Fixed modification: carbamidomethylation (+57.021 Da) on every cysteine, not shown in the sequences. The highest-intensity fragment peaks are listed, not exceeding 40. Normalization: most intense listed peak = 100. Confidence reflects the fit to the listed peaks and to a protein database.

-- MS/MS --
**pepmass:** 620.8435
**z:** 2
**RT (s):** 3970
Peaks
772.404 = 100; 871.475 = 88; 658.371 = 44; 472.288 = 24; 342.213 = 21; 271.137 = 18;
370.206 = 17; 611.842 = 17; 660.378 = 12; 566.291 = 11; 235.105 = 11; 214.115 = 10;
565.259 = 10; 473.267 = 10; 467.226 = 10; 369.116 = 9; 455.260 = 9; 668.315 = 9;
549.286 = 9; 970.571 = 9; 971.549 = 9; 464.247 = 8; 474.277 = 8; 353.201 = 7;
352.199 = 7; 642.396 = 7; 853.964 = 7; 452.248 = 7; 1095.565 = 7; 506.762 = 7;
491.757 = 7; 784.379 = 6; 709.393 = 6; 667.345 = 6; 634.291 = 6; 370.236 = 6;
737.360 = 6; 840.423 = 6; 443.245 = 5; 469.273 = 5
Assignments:
472.29	y4
658.37	y5
772.40	y6
871.48	y7
271.14	b3
370.21	b4
469.27	b5
455.26	y4-NH3
352.20	b4-H2O
452.25	b5-NH3
566.29	b6-NH3
342.21	a4
611.84	prec-H2O 2+
Sequence: GVNVVNWPLSR
Certainty: confident
Modifications: none; Calculated monoisotopic mass: 1239.6724 Da; Mass error: +0.0 ppm; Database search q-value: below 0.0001; Order taken from the database: G1-N3, P8-R11

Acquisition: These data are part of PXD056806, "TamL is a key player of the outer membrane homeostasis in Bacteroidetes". Derived from Flavobacterium johnsoniae. Sample conditions: medium: CYE medium. Proteins were subjected to digestion with trypsin. Acquisition instrument: timsTOF Pro.